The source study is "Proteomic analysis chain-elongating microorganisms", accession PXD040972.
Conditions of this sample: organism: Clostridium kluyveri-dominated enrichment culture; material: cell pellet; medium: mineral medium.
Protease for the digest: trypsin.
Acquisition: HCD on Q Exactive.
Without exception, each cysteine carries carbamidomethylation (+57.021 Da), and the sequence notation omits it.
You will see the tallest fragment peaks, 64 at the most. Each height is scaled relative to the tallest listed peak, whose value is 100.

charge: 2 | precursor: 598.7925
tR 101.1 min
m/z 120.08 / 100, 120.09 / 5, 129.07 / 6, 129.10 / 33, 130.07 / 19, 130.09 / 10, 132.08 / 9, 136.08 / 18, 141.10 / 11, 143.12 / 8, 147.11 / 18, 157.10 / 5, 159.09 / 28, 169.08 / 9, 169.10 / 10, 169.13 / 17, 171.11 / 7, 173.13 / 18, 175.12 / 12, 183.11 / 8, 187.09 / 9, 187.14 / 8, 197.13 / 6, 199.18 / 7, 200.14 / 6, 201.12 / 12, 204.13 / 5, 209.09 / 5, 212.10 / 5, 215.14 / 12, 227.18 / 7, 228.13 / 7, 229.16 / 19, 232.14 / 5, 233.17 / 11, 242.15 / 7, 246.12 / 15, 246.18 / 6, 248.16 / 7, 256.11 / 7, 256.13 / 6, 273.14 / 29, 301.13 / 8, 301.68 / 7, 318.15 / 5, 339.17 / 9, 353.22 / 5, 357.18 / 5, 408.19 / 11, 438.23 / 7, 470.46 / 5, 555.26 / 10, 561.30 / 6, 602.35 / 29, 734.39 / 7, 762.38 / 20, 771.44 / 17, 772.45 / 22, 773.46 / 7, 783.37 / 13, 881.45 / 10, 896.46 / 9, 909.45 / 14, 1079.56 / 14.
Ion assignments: 120.08: imm(F), 129.10: y1-H2O, 130.09: y1-NH3, 147.11: y1, 159.09: imm(W), 248.16: y2, 273.14: a2, 301.13: b2, 408.19: y3, 555.26: y4, 783.37: y6, 896.46: y7
ID: NWILDFCTK
Est. probability: 99%
Modified residues: only the fixed ones
Formula: C55H81N13O15S
Monoisotopic mass: 1195.5696 Da
Mass error: +0.7 ppm
Matched intensity: 35%
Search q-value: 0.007
Stretches of unproven order: N1-W2, L4-D5